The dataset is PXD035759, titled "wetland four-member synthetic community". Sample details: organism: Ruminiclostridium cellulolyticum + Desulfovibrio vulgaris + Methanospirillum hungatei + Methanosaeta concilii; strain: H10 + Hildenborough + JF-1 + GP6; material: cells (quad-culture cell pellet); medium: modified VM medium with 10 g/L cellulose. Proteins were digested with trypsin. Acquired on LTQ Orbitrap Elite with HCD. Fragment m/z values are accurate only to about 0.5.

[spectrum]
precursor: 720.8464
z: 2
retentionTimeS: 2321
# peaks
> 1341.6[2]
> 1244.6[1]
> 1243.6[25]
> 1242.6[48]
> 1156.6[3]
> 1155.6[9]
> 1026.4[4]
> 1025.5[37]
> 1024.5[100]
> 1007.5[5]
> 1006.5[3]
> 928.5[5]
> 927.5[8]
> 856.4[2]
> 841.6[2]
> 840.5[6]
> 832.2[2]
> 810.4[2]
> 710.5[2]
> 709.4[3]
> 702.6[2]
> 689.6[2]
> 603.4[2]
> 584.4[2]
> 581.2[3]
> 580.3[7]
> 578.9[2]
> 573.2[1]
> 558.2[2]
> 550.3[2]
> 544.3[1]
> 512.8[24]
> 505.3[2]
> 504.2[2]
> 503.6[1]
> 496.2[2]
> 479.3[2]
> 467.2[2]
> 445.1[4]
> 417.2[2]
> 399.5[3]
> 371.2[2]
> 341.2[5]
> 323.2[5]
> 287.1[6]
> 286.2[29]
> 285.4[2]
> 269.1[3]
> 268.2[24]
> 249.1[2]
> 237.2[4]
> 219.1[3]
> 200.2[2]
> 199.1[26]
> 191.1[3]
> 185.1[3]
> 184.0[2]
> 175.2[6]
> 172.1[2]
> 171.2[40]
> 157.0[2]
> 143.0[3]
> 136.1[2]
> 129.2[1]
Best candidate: VVSMPSMELYER
Certainty: confident, 99%
Calculated mass: 1439.6789 Da | Bonds covered: 9 of 11 | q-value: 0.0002 | Organism: Ruminiclostridium cellulolyticum | Neutral mass: 1439.678 Da | Stretches of unproven order: Y10-E11
Ion assignments: y1 = 175.2 | y3 = 467.2 | y4 = 580.3 | y5 = 709.4 | y6 = 840.5 | y7 = 927.5 | y8 = 1024.5 | y8²⁺ = 512.8 | y9 = 1155.6 | y10 = 1242.6 | b2 = 199.1 | b4 = 417.2 | y8-H2O = 1006.5 | y8-NH3 = 1007.5 | b3-H2O = 268.2 | a2 = 171.2 | b3 or y2-H2O = 286.2 | immonium Y = 136.1 | y4+i = 581.2 | y6+i = 841.6 | y7+i = 928.5 | y8+i = 1025.5 | y9+i = 1156.6 | y10+i = 1243.6